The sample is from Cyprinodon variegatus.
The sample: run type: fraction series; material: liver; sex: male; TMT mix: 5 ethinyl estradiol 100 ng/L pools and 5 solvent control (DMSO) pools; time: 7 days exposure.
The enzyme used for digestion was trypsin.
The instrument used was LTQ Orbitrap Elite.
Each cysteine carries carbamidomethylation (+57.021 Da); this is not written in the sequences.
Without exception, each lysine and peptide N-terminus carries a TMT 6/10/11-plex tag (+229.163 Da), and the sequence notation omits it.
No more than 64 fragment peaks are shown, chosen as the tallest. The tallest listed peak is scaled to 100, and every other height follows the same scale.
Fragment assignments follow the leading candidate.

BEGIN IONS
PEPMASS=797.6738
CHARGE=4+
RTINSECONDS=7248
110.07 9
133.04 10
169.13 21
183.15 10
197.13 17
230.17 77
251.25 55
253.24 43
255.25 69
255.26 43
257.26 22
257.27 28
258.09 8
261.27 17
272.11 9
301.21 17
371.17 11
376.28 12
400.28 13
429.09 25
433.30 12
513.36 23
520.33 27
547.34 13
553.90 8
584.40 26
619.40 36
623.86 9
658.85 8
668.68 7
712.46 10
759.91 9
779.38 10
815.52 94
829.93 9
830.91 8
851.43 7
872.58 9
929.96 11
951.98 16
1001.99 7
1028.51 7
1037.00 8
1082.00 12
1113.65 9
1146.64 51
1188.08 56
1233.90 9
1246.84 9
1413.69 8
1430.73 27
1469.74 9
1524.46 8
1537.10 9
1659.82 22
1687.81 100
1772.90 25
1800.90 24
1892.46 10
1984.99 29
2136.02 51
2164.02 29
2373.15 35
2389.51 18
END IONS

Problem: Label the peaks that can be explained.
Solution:
y(1) +K 376.28
y(2) +G 433.30
y(3) +S 520.33
y(4) +V 619.40
y(6) +PV 815.52
y(19)^2 1188.08
b(1) +A 301.21
b(2) +V 400.28
b(3) +L 513.36
b(4) +A 584.40
b(5) +Q 712.46
b(11) 1430.73
b(13) +PC 1687.81
b(14) +I 1800.90
b(16)^2 +TT 1001.99
b(17)^2 +C 1082.00
b(19) +PI 2373.15
b(11)-NH3 1413.69
b(16)-H2O 1984.99
a(13) 1659.82
a(14) 1772.90
int(PCI) 371.17
immonium C(cam) 133.04
whole tag 230.17

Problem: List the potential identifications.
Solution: AVLAQTEGCRDPCITTCPIPVVSGK (confidence 99%)

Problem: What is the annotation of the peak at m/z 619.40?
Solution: The ion observed at m/z 619.40 is y(4). It represents the last 4 residues (VSGK), charge 1+.

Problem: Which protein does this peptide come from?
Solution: Fibrinogen beta chain (A0A3Q2G4W3), residues 220 to 244; number of other genes with the same peptide: 1.

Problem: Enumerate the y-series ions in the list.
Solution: y1, y2, y3, y4, y6 and y19.

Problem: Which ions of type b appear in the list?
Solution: b1, b2, b3, b4, b5, b11, b13, b14, b16, b17 and b19.